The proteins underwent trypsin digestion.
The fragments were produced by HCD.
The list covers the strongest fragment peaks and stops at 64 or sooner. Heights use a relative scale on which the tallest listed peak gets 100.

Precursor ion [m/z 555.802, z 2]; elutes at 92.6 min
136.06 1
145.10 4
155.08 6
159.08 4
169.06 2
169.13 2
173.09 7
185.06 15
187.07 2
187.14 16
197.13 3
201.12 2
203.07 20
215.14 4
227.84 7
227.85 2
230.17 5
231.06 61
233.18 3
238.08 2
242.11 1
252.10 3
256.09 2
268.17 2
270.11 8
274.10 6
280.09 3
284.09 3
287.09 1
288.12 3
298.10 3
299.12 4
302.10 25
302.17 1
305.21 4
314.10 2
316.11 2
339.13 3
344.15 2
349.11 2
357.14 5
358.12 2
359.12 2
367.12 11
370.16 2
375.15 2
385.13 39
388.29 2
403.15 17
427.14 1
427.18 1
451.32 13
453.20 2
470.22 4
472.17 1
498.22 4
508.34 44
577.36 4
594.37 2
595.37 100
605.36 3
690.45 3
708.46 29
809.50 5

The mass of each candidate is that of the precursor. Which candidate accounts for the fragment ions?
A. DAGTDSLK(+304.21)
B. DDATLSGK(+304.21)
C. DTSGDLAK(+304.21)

DDATLSGK(+304.21), option B. Matched b and y fragment ions: 2 for A, 8 for B and 1 for C.

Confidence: firm
Ion assignments:
145.10	internal-AT-CO
155.08	internal-AT-H2O
159.08	internal-DA-CO
173.09	internal-AT
187.07	internal-DA
187.14	internal-TL-CO
197.13	internal-TL-H2O
201.12	internal-LS
203.07	a2
215.14	internal-TL
231.06	b2
270.11	internal-DAT-H2O
274.10	a3
284.09	b3-H2O
288.12	internal-DAT
302.10	b3
302.17	internal-TLS
305.21	whole tag
375.15	a4
385.13	b4-H2O
403.15	b4
451.32	y1
498.22	b5-H2O
508.34	y2
577.36	y3-H2O
595.37	y3
690.45	y4-H2O
708.46	y4
809.50	y5